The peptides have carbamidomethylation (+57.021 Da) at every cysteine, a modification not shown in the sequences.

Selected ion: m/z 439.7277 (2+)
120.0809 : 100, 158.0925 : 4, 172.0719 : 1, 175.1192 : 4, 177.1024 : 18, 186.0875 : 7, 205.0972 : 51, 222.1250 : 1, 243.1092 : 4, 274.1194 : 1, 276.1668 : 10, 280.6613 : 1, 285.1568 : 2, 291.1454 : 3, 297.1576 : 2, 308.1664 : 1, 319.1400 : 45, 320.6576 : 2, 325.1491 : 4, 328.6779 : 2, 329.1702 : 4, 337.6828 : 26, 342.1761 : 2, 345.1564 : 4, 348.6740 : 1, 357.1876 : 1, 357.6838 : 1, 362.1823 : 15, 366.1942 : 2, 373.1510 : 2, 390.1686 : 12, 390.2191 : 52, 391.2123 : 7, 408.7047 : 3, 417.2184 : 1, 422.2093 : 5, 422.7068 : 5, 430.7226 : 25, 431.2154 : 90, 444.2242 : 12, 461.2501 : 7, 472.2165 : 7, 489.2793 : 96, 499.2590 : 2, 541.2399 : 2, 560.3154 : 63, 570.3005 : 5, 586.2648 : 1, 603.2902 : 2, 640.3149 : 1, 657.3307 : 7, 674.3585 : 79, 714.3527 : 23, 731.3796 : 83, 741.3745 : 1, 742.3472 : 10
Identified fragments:
* 175.1192 = y1 +R
* 276.1668 = y2 +T
* 489.2793 = y4 +VN
* 560.3154 = y5 +A
* 280.6613 = y5++
* 674.3585 = y6 +N
* 337.6828 = y6++
* 731.3796 = y7 +G
* 366.1942 = y7++
* 205.0972 = b2 +FG
* 319.1400 = b3 +N
* 603.2902 = b6 +AVN
* 158.0925 = y1-NH3
* 657.3307 = y6-NH3
* 328.6779 = y6-H2O++
* 329.1702 = y6-NH3++
* 714.3527 = y7-NH3
* 357.1876 = y7-H2O++
* 357.6838 = y7-NH3++
* 373.1510 = b4-NH3
* 472.2165 = b5-NH3
* 586.2648 = b6-NH3
* 177.1024 = a2
* 291.1454 = a3
* 430.7226 = precursor-H2O++
* 431.2154 = precursor-NH3++
* 172.0719 = internal GN
* 186.0875 = internal NA
* 243.1092 = internal GNA
* 285.1568 = internal NAV
* 342.1761 = internal GNAV
* 120.0809 = imm(F)
First choice: FGNAVNTR (0.99)
Theoretical neutral mass: 877.4406 Da
Precursor error: +0.3 ppm
Share of listed intensity explained: 83%
Cleavages seen: 6 of 7
Precursor neutral mass: 877.441 Da
Stretches of unproven order: V5-N6

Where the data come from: Sample details: run type: standard. Note that fragmentation was by HCD. Origin: chemical peptide synthesis.